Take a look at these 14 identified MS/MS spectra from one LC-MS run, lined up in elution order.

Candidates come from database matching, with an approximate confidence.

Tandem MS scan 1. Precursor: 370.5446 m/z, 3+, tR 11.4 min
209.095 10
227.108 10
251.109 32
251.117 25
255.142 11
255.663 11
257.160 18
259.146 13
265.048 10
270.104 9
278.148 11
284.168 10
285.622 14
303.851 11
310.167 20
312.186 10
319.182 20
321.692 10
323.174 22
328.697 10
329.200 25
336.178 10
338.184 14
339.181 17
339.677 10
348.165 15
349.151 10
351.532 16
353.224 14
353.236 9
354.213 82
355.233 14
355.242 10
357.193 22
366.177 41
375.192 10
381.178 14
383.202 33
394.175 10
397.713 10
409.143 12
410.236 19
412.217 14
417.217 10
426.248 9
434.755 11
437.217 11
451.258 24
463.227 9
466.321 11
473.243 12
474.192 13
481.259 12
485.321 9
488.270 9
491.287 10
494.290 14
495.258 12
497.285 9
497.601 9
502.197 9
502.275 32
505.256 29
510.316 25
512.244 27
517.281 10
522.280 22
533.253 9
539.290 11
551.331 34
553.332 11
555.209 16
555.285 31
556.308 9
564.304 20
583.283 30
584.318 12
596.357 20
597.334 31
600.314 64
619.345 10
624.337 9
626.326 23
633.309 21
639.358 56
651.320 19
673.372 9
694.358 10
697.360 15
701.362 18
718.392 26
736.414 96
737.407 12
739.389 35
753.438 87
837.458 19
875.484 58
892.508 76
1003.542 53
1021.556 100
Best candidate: AERPERPVR
Confidence in the match: 90%
Chemical formula: C46H80N18O14 | Theoretical neutral mass: 1108.6101 Da | Share of listed intensity explained: 34% | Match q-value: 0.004 | Organism: Caulobacter vibrioides | Measured neutral mass: 1108.612 Da | Order not fixed by the main ion series: A1-E2, P7-R9
Matched peaks:
y5++: 328.697
y6: 753.438
y7+++: 303.851
b3: 357.193
b5: 583.283
b6: 739.389
y2-NH3: 257.160
y3-NH3: 354.213
y4-NH3: 510.316
y4-NH3++: 255.663
y5-NH3: 639.358
y6-NH3: 736.414
y7-NH3: 892.508
y8-NH3: 1021.556
b3-H2O: 339.181
b4-NH3: 437.217
a3: 329.200

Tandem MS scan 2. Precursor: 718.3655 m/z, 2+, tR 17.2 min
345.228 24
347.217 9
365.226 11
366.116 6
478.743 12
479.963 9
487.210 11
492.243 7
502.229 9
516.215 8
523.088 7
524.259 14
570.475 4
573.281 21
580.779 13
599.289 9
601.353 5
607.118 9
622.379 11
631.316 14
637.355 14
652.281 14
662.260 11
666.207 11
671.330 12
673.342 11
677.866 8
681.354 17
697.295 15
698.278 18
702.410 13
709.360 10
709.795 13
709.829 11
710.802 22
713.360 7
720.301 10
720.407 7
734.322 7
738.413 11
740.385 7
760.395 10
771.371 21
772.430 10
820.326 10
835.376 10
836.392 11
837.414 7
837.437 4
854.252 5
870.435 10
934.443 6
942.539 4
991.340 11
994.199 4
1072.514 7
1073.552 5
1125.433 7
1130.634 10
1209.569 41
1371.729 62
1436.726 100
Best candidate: VKHHVTPM(+15.99)EWR
Confidence in the match: 90%
Chemical formula: C64H98N20O16S | Theoretical neutral mass: 1434.7190 Da | Share of listed intensity explained: 13% | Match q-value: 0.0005 | Organism: Caulobacter vibrioides | Measured neutral mass: 1434.716 Da | Order not fixed by the main ion series: V1-H3, P7-W10
Matched peaks:
y5: 734.322
y6: 835.376
y7: 934.443
b3: 365.226
b5: 601.353
b6: 702.410
b10++: 631.316
y6-CH4SO: 771.371
b3-H2O: 347.217
precursor-H2O++: 709.360

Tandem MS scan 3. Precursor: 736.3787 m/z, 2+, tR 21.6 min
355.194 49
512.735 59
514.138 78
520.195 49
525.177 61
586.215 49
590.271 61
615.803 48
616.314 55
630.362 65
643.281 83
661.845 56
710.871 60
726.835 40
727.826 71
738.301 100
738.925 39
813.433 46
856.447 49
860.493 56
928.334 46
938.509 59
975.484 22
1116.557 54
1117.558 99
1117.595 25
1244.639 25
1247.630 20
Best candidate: NLQPYPEPEKTR
Confidence in the match: 90%
Chemical formula: C65H102N18O21 | Theoretical neutral mass: 1470.7467 Da | Share of listed intensity explained: 13% | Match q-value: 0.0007 | Organism: Caulobacter vibrioides | Measured neutral mass: 1470.743 Da | Order not fixed by the main ion series: N1-L2, Q3-Y5, P6-E7, P8-R12
Matched peaks:
y5: 630.362
y7: 856.447
y10: 1244.639
b5: 616.314

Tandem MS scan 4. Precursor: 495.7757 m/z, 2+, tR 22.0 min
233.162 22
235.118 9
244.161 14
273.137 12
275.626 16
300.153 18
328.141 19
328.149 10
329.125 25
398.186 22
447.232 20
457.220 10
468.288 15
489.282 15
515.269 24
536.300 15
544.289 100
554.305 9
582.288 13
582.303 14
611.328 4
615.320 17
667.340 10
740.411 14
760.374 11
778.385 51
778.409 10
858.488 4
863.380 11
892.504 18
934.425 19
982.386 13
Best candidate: VLYAPHYK
Confidence in the match: 99%
Chemical formula: C49H71N11O11 | Theoretical neutral mass: 989.5335 Da | Share of listed intensity explained: 32% | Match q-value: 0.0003 | Organism: Caulobacter vibrioides | Measured neutral mass: 989.537 Da | Order not fixed by the main ion series: V1-L2, H6-K8
Matched peaks:
y3: 447.232
y4: 544.289
y5: 615.320
y6: 778.385

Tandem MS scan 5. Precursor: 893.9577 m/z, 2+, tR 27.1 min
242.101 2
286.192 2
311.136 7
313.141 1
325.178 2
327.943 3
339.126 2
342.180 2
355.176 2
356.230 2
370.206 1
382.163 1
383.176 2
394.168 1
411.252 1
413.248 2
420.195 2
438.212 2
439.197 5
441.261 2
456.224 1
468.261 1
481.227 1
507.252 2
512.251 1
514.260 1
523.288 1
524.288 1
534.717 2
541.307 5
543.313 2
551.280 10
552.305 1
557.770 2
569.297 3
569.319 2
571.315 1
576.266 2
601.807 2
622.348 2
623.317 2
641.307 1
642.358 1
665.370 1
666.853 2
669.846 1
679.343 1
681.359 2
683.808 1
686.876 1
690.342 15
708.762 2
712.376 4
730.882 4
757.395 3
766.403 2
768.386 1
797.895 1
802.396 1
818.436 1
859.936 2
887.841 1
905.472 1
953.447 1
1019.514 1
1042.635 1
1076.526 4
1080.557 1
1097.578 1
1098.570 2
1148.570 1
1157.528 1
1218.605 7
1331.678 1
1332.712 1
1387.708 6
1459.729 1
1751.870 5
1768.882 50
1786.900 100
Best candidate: QQAAGIAAGNSKPWMTR
Confidence in the match: 99%
Chemical formula: C76H123N25O23S | Theoretical neutral mass: 1785.8944 Da | Share of listed intensity explained: 51% | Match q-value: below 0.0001 | Organism: Caulobacter vibrioides | Measured neutral mass: 1785.901 Da | Order not fixed by the main ion series: Q1-A3, A4-G5, P13-R17
Matched peaks:
y5: 690.342
y6: 818.436
y7: 905.472
y8: 1019.514
y9: 1076.526
y11: 1218.605
y12: 1331.678
y14: 1459.729
b5: 456.224
b6: 569.297
b9: 768.386
b12: 1097.578
y4-NH3: 576.266
y15-NH3++: 757.395
b3-NH3: 311.136
b5-H2O: 438.212
b5-NH3: 439.197
b7-NH3: 623.317
b12-NH3: 1080.557
b16-H2O++: 797.895
a6: 541.307
precursor: 1786.900

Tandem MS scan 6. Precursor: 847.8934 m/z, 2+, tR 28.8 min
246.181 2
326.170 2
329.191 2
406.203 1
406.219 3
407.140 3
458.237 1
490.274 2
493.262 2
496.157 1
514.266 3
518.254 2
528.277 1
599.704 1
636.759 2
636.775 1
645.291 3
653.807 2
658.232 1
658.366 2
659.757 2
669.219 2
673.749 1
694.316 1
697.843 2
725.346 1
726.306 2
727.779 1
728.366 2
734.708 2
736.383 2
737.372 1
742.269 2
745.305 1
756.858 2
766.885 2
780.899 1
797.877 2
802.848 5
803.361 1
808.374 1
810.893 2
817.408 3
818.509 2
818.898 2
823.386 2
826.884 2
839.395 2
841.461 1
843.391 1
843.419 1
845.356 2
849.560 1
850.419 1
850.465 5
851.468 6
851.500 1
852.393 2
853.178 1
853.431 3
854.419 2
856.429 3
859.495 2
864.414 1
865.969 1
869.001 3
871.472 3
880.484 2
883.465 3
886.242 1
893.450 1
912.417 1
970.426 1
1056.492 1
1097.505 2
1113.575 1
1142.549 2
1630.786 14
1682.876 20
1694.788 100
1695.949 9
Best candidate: TNNRLEDDIAM(+15.99)C(+57.02)VK
Confidence in the match: 90%
Chemical formula: C67H115N21O26S2 | Theoretical neutral mass: 1693.7764 Da | Share of listed intensity explained: 41% | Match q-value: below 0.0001 | Organism: Caulobacter vibrioides | Measured neutral mass: 1693.772 Da | Order not fixed by the main ion series: T1-E6, I9-A10, V13-K14
Matched peaks:
y2: 246.181
y3: 406.219
y6: 737.372
y7: 852.393
b6: 728.366
b7: 843.391
b10: 1142.549
b11++: 645.291
b11-NH3++: 636.775
precursor-NH3++: 839.395
precursor: 1694.788

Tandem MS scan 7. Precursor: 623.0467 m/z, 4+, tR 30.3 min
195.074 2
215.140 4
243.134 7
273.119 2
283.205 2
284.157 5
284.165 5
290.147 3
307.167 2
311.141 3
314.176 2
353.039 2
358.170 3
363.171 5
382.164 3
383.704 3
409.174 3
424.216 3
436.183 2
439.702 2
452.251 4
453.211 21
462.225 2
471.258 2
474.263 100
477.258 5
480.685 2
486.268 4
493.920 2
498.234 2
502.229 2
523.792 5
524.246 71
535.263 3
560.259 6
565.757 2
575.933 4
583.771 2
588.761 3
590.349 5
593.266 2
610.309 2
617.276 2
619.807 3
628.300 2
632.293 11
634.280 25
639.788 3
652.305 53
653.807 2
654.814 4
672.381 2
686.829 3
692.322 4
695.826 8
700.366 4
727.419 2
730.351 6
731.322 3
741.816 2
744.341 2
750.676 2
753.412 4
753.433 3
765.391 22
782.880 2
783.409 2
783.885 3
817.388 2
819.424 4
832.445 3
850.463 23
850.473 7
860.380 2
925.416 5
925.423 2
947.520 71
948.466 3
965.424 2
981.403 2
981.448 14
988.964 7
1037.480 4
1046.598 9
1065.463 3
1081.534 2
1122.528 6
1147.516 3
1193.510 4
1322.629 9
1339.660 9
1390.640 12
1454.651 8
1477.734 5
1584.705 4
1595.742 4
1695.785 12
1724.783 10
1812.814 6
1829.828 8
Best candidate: IEAGAAFGTGHHGTTVGC(+57.02)LQAYDR
Confidence in the match: 90%
Chemical formula: C106H161N33O35S | Theoretical neutral mass: 2488.1554 Da | Share of listed intensity explained: 35% | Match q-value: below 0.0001 | Organism: Caulobacter vibrioides | Measured neutral mass: 2488.158 Da | Order not fixed by the main ion series: I1-E2, G4-A6, G8-G17, D23-R24
Matched peaks:
y2: 290.147
y3: 453.211
y4: 524.246
y5: 652.305
y6: 765.391
y7: 925.416
y17: 1829.828
y18++: 988.964
b2: 243.134
b3: 314.176
b17++: 782.880
b18: 1724.783
y2-NH3: 273.119
y3-NH3: 436.183
y8-NH3: 965.424
y12-H2O: 1322.629
y13-H2O++: 730.351
y17-NH3: 1812.814
b5-H2O: 424.216
b15-H2O: 1390.640
b15-H2O++: 695.826
a2: 215.140

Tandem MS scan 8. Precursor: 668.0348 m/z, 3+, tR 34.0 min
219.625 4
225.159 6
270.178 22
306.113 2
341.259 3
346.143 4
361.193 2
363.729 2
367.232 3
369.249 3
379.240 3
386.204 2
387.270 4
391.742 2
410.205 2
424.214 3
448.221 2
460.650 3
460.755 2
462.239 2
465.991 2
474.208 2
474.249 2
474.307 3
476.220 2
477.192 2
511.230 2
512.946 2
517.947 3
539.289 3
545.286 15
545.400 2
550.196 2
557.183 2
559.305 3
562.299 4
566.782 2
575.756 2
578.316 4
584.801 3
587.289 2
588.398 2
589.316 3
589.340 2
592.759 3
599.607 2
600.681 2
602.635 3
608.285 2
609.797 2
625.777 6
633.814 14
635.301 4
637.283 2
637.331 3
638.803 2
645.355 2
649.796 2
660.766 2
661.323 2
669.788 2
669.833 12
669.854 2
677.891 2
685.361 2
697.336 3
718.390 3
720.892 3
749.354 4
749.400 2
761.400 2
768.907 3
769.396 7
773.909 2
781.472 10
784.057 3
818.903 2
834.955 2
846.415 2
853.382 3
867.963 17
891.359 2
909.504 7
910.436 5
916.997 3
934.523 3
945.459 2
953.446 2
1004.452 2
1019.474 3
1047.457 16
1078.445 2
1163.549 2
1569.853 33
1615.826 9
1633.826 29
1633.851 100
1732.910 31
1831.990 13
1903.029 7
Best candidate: VAVVPTM(+15.99)GALHEGHLSLVR
Confidence in the match: 99%
Chemical formula: C88H148N26O25S | Theoretical neutral mass: 2001.0830 Da | Share of listed intensity explained: 45% | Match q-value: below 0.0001 | Organism: Caulobacter vibrioides | Measured neutral mass: 2001.083 Da | Order not fixed by the main ion series: M7-E12, G13-L15, L17-R19
Matched peaks:
y3: 387.270
y4: 474.307
y7: 781.472
y13++: 718.390
y14++: 768.907
y15: 1633.851
y16: 1732.910
y17: 1831.990
y18: 1903.029
b3: 270.178
b4: 369.249
b16: 1615.826
y15-CH4SO: 1569.853
int TM(+15.99)G: 306.113
int PTM(+15.99): 346.143
int AVVP: 367.232
int PTM(+15.99)GAL: 587.289

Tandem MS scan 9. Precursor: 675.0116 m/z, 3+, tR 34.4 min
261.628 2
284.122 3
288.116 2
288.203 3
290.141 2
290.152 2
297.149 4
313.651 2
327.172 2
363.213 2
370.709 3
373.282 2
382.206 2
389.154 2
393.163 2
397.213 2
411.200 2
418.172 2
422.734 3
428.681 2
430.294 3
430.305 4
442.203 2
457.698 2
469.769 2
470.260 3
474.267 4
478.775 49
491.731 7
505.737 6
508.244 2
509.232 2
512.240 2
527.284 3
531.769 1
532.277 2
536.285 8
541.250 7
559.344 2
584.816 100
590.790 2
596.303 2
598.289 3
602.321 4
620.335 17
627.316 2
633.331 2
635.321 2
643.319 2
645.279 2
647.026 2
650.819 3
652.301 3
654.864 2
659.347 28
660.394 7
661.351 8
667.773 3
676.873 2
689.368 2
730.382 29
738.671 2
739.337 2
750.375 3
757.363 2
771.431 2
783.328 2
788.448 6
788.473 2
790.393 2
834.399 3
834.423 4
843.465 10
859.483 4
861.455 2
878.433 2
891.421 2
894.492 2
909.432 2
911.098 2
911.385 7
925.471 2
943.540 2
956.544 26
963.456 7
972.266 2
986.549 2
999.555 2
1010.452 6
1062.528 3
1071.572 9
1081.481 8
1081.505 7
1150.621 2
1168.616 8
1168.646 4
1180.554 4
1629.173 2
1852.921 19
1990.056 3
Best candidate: AVPQTHGMMAGVIAGQEGLR
Confidence in the match: 99%
Chemical formula: C85H143N27O26S2 | Theoretical neutral mass: 2022.0139 Da | Share of listed intensity explained: 22% | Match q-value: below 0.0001 | Organism: Caulobacter vibrioides | Measured neutral mass: 2022.013 Da | Order not fixed by the main ion series: A1-V2, Q4-A10, E17-G18, L19-R20
Matched peaks:
y2: 288.203
y4: 474.267
y5: 602.321
y6: 659.347
y7: 730.382
y8: 843.465
y10: 999.555
y17++: 878.433
y18: 1852.921
b11: 1081.481
b11++: 541.250
b12: 1180.554
b12++: 590.790
y11-NH3++: 527.284

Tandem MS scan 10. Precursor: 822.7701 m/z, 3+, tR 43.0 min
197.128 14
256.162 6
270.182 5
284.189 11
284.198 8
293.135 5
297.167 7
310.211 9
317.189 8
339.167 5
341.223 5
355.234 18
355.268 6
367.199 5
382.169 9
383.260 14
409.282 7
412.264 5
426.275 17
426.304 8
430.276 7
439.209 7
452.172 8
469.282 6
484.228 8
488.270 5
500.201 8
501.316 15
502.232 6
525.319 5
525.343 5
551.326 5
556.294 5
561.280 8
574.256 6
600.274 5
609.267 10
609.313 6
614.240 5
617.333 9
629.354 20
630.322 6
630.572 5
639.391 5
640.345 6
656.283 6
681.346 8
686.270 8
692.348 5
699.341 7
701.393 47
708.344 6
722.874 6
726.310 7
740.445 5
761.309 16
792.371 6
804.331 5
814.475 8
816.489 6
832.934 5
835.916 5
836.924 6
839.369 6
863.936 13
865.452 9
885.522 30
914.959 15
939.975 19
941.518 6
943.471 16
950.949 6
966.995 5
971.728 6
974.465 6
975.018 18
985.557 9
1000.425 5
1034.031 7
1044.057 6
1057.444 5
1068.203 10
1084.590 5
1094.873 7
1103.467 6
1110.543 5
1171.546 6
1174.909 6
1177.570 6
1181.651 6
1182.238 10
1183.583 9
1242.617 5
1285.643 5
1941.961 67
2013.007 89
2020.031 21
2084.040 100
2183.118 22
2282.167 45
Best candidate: LAVVAAGGTGGHM(+15.99)FPAQALAEALAAR
Confidence in the match: 99%
Chemical formula: C108H176N32O32S | Theoretical neutral mass: 2465.2849 Da | Share of listed intensity explained: 48% | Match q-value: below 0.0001 | Organism: Caulobacter vibrioides | Measured neutral mass: 2465.288 Da | Order not fixed by the main ion series: L1-A2, G10-F14, A16-Q17, A20-E21, A24-R26
Matched peaks:
y3: 317.189
y4: 430.276
y5: 501.316
y7: 701.393
y8: 814.475
y9: 885.522
y11: 1084.590
y12: 1181.651
y17++: 863.936
y20: 1941.961
y21: 2013.007
y22: 2084.040
y23: 2183.118
y24: 2282.167
b3: 284.198
b4: 383.260
b6: 525.343
b8: 639.391
b14: 1285.643
y4-H2O: 412.264
b22-NH3: 2020.031
a4: 355.268
int AVV: 270.182

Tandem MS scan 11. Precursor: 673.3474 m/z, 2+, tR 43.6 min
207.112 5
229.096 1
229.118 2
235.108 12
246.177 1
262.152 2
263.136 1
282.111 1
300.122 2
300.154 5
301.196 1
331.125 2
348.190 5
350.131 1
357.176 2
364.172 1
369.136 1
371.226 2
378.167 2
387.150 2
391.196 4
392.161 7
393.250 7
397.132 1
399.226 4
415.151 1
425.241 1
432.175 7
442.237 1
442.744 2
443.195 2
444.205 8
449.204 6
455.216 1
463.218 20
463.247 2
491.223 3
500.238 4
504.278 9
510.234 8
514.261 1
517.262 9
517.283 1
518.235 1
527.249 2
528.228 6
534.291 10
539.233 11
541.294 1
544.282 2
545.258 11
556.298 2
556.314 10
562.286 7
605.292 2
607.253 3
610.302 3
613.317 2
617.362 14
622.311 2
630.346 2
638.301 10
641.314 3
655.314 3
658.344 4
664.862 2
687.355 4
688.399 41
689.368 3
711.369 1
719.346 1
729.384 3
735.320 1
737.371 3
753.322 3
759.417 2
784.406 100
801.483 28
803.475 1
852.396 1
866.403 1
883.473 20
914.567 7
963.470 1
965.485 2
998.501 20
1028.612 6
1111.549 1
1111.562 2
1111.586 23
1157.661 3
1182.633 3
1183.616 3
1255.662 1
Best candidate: YALDVPMYFVK
Confidence in the match: 99%
Chemical formula: C66H96N12O16S | Theoretical neutral mass: 1344.6788 Da | Share of listed intensity explained: 52% | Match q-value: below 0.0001 | Organism: Caulobacter vibrioides | Measured neutral mass: 1344.680 Da | Order not fixed by the main ion series: V10-K11
Matched peaks:
y2: 246.177
y3: 393.250
y4: 556.314
y5: 687.355
y6: 784.406
y7: 883.473
y7++: 442.237
y8: 998.501
y9: 1111.586
y9++: 556.298
y10: 1182.633
b2: 235.108
b3: 348.190
b4: 463.218
b5: 562.286
b5-H2O: 544.282
a2: 207.112
a5: 534.291
int LD: 229.118
int ALD: 300.154
int PMY: 392.161
int ALDV: 399.226
int LDVP: 425.241
int DVPM: 443.195
int PMYF: 539.233
int PMYFV: 638.301

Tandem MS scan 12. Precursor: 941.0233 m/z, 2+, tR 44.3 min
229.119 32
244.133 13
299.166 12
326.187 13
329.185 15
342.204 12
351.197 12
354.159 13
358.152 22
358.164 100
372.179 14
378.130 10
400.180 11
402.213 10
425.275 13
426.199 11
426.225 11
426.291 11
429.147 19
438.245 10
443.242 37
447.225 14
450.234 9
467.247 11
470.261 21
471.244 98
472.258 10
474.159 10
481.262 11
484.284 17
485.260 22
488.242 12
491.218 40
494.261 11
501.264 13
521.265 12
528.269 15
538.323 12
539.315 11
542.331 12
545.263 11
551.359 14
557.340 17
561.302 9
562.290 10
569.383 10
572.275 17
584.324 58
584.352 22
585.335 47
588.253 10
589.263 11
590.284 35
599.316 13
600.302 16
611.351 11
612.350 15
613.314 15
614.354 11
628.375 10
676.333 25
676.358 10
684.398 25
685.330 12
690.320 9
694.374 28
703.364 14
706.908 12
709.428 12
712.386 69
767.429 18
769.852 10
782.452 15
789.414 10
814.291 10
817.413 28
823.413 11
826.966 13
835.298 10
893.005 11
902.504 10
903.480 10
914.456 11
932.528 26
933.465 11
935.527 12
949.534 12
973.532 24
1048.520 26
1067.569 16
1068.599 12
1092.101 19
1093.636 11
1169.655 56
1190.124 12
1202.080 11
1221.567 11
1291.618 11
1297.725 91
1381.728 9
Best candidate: VEELIGAPVALLSTSPER
Confidence in the match: 99%
Chemical formula: C83H141N21O28 | Theoretical neutral mass: 1880.0255 Da | Share of listed intensity explained: 40% | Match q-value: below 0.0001 | Organism: Caulobacter vibrioides | Measured neutral mass: 1880.032 Da | Order not fixed by the main ion series: V1-E2, G6-A7, P8-V9, S13-T14, S15-R18
Matched peaks:
y4: 488.242
y6: 676.333
y7: 789.414
y8: 902.504
y9: 973.532
y11: 1169.655
y11++: 585.335
y13: 1297.725
y16++: 826.966
b2: 229.119
b3: 358.164
b4: 471.244
b5: 584.324
b7: 712.386
y5-NH3: 572.275
b7-H2O: 694.374
a7: 684.398
int EEL: 372.179
int EELI: 485.260

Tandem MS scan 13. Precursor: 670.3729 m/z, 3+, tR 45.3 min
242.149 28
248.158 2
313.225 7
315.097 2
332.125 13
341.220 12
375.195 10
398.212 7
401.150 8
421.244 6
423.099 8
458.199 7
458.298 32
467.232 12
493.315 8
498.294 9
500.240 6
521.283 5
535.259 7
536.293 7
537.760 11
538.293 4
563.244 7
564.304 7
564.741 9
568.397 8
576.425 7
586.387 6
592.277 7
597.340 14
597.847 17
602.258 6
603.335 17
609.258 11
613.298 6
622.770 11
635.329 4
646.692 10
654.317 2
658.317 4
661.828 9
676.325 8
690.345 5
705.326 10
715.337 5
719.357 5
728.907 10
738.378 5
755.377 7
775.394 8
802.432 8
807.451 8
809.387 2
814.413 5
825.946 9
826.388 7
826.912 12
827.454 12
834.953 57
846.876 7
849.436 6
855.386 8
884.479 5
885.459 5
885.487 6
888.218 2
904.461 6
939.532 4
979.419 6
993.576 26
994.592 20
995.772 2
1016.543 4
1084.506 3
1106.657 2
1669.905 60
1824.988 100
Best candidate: ALGVGGVDFSLPFYKPLTK
Confidence in the match: 99%
Chemical formula: C97H149N21O25 | Theoretical neutral mass: 2008.1033 Da | Share of listed intensity explained: 41% | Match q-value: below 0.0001 | Organism: Caulobacter vibrioides | Measured neutral mass: 2008.097 Da | Order not fixed by the main ion series: G5-F9, P12-Y14, P16-L17, T18-K19
Matched peaks:
y2: 248.158
y4: 458.298
y5: 586.387
y8: 993.576
y9: 1106.657
y10++: 597.340
y15++: 834.953
y16++: 884.479
y17: 1824.988
y18+++: 646.692
b3: 242.149
b4: 341.220
b11: 1016.543
y15-H2O++: 825.946
b10-H2O: 885.459
a4: 313.225
y10++ isotope: 597.847

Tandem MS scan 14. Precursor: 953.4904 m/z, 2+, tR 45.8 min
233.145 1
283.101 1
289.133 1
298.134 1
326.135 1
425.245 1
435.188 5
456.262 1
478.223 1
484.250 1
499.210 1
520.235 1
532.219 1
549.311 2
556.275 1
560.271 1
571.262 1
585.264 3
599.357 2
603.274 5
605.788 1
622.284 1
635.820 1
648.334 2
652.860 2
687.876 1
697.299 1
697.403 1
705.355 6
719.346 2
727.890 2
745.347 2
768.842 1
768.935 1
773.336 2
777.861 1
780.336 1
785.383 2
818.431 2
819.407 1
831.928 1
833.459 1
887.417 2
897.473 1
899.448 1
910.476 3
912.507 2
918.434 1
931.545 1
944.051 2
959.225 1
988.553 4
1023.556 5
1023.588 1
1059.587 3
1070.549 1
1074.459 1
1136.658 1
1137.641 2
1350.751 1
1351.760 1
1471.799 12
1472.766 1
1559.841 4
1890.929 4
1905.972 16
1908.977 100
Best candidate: AEFSPAPFAGLLGSLESGR
Confidence in the match: 90%
Chemical formula: C86H132N22O27 | Theoretical neutral mass: 1904.9632 Da | Share of listed intensity explained: 26% | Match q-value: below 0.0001 | Organism: Caulobacter vibrioides | Measured neutral mass: 1904.966 Da | Order not fixed by the main ion series: A1-S4, P7-F8, G10-L11, S14-R19
Matched peaks:
y6: 648.334
y7: 705.355
y8: 818.431
y10: 988.553
y11: 1059.587
y14++: 687.876
y15: 1471.799
b4: 435.188
b6: 603.274
b9: 918.434
y15-NH3++: 727.890
b6-H2O: 585.264
b11-H2O: 1070.549
precursor: 1905.972

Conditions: The sample derives from Caulobacter vibrioides NA1000. Experimental condition: strain: NA1000; material: whole cells. Peptides were generated by digestion with trypsin. MS/MS acquired on timsTOF Pro.